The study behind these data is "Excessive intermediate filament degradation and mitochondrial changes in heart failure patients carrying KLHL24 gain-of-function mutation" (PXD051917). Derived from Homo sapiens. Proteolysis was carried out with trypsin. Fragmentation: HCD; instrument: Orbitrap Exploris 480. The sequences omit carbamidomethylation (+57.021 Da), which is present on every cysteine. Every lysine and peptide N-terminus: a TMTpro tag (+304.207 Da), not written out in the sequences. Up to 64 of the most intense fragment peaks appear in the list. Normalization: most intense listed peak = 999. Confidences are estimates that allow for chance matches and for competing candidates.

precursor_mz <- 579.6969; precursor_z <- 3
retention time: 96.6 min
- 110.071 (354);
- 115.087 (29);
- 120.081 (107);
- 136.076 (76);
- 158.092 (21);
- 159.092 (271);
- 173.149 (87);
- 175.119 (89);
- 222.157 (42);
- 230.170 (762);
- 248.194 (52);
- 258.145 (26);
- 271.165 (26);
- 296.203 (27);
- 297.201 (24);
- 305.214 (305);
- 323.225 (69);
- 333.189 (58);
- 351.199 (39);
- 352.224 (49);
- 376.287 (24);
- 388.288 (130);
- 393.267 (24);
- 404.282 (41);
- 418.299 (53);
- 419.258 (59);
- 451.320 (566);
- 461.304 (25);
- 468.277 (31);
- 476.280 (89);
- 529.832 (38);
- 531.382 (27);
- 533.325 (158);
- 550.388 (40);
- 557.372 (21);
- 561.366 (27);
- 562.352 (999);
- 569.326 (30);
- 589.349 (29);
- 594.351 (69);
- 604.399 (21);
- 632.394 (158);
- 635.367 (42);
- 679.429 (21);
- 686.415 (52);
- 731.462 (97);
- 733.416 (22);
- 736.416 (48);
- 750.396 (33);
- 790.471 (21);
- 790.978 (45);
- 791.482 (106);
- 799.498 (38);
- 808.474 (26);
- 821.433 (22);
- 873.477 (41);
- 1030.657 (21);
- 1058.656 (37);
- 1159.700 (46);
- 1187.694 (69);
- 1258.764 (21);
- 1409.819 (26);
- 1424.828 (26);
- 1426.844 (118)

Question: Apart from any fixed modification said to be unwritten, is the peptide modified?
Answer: No, none to report.

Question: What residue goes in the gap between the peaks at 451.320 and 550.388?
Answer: Difference 99.068, in line with valine (V) (residue mass 99.068).

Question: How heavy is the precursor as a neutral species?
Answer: Using (m/z − 1.00728) × 3, the mass is 1736.069 Da.

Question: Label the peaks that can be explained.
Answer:
- 305.214: intact tag
- 352.224: b3^2
- 451.320: y1
- 529.832: b6^2
- 550.388: y2
- 557.372: b2-NH3
- 594.351: b7^2
- 635.367: b8-NH3^2
- 679.429: y3
- 686.415: b3-NH3
- 799.498: b4-NH3
- 808.474: y4
- 1030.657: a6
- 1058.656: b6
- 1159.700: a7
- 1187.694: b7
- 1258.764: y8-H2O

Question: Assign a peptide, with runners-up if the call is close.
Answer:
  RIELLEEVK (almost certain)

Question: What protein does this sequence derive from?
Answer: RNA helicase aquarius (AQR, O60306), residues 905 to 913.